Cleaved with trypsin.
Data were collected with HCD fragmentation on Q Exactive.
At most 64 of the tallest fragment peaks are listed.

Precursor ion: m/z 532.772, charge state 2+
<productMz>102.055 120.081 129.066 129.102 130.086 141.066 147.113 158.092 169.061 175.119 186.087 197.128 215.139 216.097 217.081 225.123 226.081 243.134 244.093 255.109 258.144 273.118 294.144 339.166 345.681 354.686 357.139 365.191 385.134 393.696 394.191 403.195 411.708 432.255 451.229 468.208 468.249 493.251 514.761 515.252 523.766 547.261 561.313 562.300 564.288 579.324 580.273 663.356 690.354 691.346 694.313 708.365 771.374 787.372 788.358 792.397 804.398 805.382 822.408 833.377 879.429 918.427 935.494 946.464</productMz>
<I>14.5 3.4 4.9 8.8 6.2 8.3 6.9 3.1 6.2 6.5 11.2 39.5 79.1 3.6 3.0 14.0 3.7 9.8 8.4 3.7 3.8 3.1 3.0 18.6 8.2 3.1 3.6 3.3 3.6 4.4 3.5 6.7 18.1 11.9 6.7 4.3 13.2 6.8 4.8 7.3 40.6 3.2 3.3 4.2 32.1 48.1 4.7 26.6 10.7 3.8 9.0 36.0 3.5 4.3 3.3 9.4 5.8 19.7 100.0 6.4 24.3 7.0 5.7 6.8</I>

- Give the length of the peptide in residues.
  8 amino acid residues.

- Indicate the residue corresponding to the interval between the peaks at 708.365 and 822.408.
  The residue matching the gap of 114.043 is asparagine (N), residue mass 114.043.

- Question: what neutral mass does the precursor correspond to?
  1063.529 Da [(m/z − 1.00728) × 2].

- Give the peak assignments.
  147.113: y1 | 432.255: y3 | 579.324: y4 | 708.365: y5 | 354.686: y5 2+ | 822.408: y6 | 411.708: y6 2+ | 935.494: y7 | 468.249: y7 2+ | 243.134: b2 | 918.427: b7 | 129.102: y1-H2O | 130.086: y1-NH3 | 258.144: y2-H2O | 561.313: y4-H2O | 562.300: y4-NH3 | 690.354: y5-H2O | 345.681: y5-H2O 2+ | 804.398: y6-H2O | 805.382: y6-NH3 | 403.195: y6-NH3 2+ | 225.123: b2-H2O | 339.166: b3-H2O | 468.208: b4-H2O | 771.374: b6-H2O | 102.055: a1 | 215.139: a2 | 523.766: precursor-H2O 2+ | 216.097: int(NE-CO) | 226.081: int(NE-H2O) | 244.093: int(NE) | 547.261: int(NEFR) | 120.081: immonium F

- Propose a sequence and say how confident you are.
  ELNEFREK
Posterior probability: 99%

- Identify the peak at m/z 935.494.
  mz=935.494; ion=y7; description=the last 7 residues (LNEFREK), charge 1+